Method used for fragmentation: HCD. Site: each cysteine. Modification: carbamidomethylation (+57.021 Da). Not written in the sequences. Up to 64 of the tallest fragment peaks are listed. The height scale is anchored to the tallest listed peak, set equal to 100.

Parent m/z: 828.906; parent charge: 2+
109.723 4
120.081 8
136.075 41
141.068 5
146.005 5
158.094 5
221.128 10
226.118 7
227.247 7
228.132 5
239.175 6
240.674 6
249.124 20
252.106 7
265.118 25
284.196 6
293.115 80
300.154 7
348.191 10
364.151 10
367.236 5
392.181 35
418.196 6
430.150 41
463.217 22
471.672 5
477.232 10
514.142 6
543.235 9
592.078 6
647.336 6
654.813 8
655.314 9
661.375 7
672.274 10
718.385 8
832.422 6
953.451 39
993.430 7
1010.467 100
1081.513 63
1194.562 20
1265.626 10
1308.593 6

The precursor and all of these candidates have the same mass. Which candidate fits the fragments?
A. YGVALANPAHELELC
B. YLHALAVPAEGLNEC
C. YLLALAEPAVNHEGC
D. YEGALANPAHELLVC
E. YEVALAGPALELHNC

Option: E; peptide: YEVALAGPALELHNC. Matched b and y ions stand at 0 for A, 0 for B, 0 for C, 1 for D and 12 for E.

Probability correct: 99%
Peak labels: 430.150 -> y3 | 543.235 -> y4 | 672.274 -> y5 | 953.451 -> y8 | 477.232 -> y8^2+ | 1010.467 -> y9 | 1081.513 -> y10 | 1265.626 -> y12 | 293.115 -> b2 | 392.181 -> b3 | 463.217 -> b4 | 647.336 -> b6 | 993.430 -> y9-NH3 | 265.118 -> a2 | 226.118 -> int. AGP | 284.196 -> int. VAL | 300.154 -> int. EVA | 136.075 -> immonium Y